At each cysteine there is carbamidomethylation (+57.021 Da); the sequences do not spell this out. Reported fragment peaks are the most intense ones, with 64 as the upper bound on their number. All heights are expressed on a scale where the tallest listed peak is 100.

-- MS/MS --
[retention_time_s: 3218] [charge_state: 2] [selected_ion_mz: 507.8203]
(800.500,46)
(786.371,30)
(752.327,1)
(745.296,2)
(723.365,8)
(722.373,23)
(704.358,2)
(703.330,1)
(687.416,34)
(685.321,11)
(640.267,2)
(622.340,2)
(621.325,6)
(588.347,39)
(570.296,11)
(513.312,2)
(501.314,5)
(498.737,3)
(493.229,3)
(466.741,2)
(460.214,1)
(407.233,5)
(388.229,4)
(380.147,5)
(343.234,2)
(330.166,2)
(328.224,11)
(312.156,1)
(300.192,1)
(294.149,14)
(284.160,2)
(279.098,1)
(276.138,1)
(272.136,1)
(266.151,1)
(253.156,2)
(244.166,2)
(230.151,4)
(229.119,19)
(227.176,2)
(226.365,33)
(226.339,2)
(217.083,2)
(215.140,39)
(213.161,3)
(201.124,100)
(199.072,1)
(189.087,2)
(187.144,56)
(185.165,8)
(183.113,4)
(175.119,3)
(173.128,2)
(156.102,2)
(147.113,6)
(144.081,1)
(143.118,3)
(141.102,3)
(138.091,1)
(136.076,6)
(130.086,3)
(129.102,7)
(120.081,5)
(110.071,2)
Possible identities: {"TLLVSLVNR": 0.99}
Modified residues: none
Chemical formula: C45H83N13O13
Monoisotopic mass: 1013.6233 Da
Precursor error: +2.7 ppm
Bond coverage: 6 of 8
From protein: Unconventional myosin-XVIIIa (MYO18A, Q92614)
Specificity: one end was not made by the enzyme
Stretches of unproven order: T1-L2, V7-N8
Fragment matches: 175.119: y1, 187.144: a2, 215.140: b2, 272.136: y2-NH3, 300.192: LVS internal, 328.224: b3, 388.229: y3, 501.314: y4, 588.347: y5, 687.416: y6, 800.500: y7

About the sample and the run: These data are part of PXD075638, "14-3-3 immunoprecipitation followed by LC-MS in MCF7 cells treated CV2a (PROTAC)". Sampled organism(s): Homo sapiens. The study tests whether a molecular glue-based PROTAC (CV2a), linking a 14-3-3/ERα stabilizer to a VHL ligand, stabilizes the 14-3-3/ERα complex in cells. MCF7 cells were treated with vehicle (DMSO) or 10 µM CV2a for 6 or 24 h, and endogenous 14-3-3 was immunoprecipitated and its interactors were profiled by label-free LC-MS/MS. Protein cleavage by trypsin. Peptides were fragmented with HCD and the spectra were recorded on Orbitrap Exploris 480.